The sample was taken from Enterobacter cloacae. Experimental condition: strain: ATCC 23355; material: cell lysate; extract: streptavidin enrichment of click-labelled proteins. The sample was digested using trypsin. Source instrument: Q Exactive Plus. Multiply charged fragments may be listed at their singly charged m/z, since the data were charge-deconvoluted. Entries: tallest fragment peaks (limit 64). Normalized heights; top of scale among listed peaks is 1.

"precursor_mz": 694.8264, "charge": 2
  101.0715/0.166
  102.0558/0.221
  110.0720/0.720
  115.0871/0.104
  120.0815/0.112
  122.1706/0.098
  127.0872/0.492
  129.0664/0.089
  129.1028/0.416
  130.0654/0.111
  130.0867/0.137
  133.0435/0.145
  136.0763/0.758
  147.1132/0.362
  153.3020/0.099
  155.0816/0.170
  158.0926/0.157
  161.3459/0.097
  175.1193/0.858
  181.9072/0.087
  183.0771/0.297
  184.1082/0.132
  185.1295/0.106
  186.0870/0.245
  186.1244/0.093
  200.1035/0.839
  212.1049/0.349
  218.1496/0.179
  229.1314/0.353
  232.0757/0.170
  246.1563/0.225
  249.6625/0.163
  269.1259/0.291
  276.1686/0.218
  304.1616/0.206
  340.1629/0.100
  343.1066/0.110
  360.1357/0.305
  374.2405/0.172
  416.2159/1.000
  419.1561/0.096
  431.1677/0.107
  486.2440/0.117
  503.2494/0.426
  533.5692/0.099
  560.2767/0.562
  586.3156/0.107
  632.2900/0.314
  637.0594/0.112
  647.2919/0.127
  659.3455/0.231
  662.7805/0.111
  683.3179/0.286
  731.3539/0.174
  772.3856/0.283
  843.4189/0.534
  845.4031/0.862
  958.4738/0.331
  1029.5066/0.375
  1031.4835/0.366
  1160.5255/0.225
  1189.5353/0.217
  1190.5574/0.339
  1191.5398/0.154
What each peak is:
- y4, 416.2159
- y8, 845.4031
- b2, 200.1035
- y5, 503.2494
- y1-H2O, 129.1028
- y10, 1029.5066
- y1, 147.1132
- y9, 958.4738
- y6, 632.2900
- b3, 360.1357
- b2-NH3, 183.0771
- Imm-E, 102.0558
- y11, 1189.5353
- y7, 731.3539
- Imm-Q, 101.0715
- Imm-C(cam), 133.0435
- y1-NH3, 130.0867
- b3-NH3, 343.1066
- b4, 431.1677
Interpretation: AQC(cam)AINVESPGDK
Chance of being right: 99%
PTMs: carbamidomethylation on C3; Chemical formula: C56H93N17O22S; Precursor mass error: -1.4 ppm; Backbone bonds with an ion: 9 of 12; Neutral mass: 1387.638 Da